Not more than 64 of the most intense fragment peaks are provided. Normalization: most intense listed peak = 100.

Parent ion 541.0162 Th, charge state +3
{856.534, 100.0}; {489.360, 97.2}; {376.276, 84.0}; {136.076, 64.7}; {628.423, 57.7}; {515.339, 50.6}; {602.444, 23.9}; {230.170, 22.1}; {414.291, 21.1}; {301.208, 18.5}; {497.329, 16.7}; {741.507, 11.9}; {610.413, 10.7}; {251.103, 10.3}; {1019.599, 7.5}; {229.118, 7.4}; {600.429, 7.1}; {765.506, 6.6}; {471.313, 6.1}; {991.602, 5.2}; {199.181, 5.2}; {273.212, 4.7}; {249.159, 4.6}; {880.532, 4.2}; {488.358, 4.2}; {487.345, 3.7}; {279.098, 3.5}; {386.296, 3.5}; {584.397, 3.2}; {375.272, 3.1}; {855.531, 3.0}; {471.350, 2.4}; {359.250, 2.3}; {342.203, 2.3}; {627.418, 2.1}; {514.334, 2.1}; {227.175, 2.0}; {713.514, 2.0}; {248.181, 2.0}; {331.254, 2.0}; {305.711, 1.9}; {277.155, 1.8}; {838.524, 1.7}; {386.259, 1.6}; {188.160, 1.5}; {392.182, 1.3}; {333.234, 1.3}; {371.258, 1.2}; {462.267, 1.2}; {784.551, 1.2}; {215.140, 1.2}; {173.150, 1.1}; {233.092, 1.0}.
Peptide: (tmt)-ALTLLDYLIK(tmt) - 0.80; alternatively (tmt)-ALTLLDYLLK(tmt) - 0.20
I/L variants: identical fragment masses.
What each peak is, assuming the first: 136.076 = Y immonium | 199.181 = int(LL-CO) | 215.140 = int(LT) | 227.175 = int(LL) | 229.118 = int(LD) | 230.170 = intact tag | 249.159 = int(YL-CO) | 251.103 = int(DY-CO) | 273.212 = a1 | 277.155 = int(YL) | 279.098 = int(DY) | 301.208 = b1 | 342.203 = int(LLD) | 359.250 = y1-NH3 | 376.276 = y1 | 386.296 = a2 | 392.182 = int(LDY) | 414.291 = b2 | 471.350 = y2-H2O | 487.345 = a3 | 489.360 = y2 | 497.329 = b3-H2O | 515.339 = b3 | 600.429 = a4 | 602.444 = y3 | 610.413 = b4-H2O | 628.423 = b4 | 713.514 = a5 | 741.507 = b5 | 765.506 = y4 | 838.524 = b6-H2O | 856.534 = b6 | 880.532 = y5 | 991.602 = a7 | 1019.599 = b7

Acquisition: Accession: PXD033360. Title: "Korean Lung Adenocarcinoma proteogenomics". In terms of species, the sample is from Homo sapiens. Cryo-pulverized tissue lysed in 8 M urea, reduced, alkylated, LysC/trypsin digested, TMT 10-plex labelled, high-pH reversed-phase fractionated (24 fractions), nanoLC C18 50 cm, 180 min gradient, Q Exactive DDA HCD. The sample: material: lung tissue; clinical group: never-smoker lung adenocarcinoma without EGFR or ALK alteration; extract: tryptic peptides, high-pH reversed-phase fraction, global proteome; fraction: 7. The protease here was trypsin. Spectra were acquired by HCD fragmentation; the instrument was Q Exactive.